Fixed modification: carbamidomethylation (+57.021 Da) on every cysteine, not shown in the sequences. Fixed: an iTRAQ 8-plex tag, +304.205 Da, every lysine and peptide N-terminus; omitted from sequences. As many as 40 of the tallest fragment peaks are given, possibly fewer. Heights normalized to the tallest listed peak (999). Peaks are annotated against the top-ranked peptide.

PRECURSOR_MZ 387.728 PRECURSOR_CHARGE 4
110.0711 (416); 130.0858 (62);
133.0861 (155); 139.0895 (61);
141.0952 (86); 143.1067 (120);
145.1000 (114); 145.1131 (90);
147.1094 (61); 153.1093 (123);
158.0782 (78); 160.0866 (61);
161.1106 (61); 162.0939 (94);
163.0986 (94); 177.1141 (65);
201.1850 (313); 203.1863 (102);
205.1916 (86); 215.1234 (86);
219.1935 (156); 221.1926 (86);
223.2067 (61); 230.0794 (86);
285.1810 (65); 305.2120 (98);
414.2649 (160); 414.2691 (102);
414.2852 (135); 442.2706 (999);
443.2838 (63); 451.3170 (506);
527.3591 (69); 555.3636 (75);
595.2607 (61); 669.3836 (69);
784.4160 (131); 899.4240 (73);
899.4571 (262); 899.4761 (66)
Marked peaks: 110.0711 immonium H, 305.2120 tag ion, 414.2691 a1, 442.2706 b1, 451.3170 y1, 527.3591 a2, 555.3636 b2, 784.4160 b4, 899.4571 b5
Best hit: HLNDDVVK
Confidence in the match: high, 98%
Not ruled out: nothing close
Intensity explained: 47%; Bond coverage: 5 of 7; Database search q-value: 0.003; From protein: Caveolin-1 (CAV1, A0M8S7); Residues: 58-65; Precursor neutral mass: 1546.883 Da; Residues whose order the peaks leave open: N3-D4

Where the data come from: The sample was prepared from Felis catus. Sample details: time: 7 days post-infection. Proteolytic enzyme: trypsin. Acquisition instrument: TripleTOF 5600.